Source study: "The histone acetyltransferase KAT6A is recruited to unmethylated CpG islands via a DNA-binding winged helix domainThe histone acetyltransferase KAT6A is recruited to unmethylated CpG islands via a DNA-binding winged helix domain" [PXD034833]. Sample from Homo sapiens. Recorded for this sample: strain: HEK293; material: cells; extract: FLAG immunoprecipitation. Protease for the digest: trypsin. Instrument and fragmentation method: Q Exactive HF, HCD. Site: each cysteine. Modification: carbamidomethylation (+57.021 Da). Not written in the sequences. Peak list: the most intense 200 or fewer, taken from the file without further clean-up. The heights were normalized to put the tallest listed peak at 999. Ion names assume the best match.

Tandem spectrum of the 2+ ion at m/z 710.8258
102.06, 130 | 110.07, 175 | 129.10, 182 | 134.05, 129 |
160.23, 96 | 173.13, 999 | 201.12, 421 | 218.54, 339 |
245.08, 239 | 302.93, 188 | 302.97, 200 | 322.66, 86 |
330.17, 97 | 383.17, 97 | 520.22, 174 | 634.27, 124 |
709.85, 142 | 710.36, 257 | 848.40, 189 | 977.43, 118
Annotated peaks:
* 134.05 = y1 +D
* 520.22 = y4 +KEE
* 634.27 = y5 +N
* 848.40 = y7 +TL
* 977.43 = y8 +E
* 201.12 = b2 +SL
* 330.17 = b3 +E
* 245.08 = y2-H2O
* 173.13 = a2
* 102.06 = imm E
Interpretation: SLENETLNKEED
Confidence: 0.99
Chemical formula: C57H93N15O27; Error: +0.4 ppm; Bond coverage: 7 of 11; Precursor neutral mass: 1419.637 Da